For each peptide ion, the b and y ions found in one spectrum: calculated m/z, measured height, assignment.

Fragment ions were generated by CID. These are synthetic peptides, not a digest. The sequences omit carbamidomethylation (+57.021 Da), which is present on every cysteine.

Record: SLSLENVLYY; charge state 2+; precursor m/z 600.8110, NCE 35
182.081	27	y1
201.123	3	b2
288.155	2	b3
345.145	52	y2
401.239	2	b4
458.229	23	y3
530.282	16	b5
557.297	17	y4
644.325	10	b6
671.340	18	y5
743.393	22	b7
800.383	4	y6
856.477	45	b8
913.467	2	y7
1000.499	3	y8
1019.541	100	b9

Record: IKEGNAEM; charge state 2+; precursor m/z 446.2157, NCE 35
150.058	34	y1
242.186	43	b2
279.101	8	y2
350.138	16	y3
371.229	23	b3
389.674	9	y7(2+)
428.250	36	b4
464.181	4	y4
521.202	4	y5
542.293	14	b5
613.330	16	b6
650.245	86	y6
742.373	100	b7
778.340	23	y7

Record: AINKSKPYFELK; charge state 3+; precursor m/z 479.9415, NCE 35
185.128	7	b2
260.197	13	y2
321.700	6	b6(2+)
370.227	1	b7(2+)
398.716	29	y6(2+)
427.266	9	b4
451.758	1	b8(2+)
462.763	2	y7(2+)
506.279	9	y8(2+)
514.298	3	b5
536.308	2	y4
570.327	1	y9(2+)
589.814	10	b10(2+)
627.348	100	y10(2+)
642.393	5	b6
646.356	2	b11(2+)
683.890	3	y11(2+)
699.371	2	y5
796.424	18	y6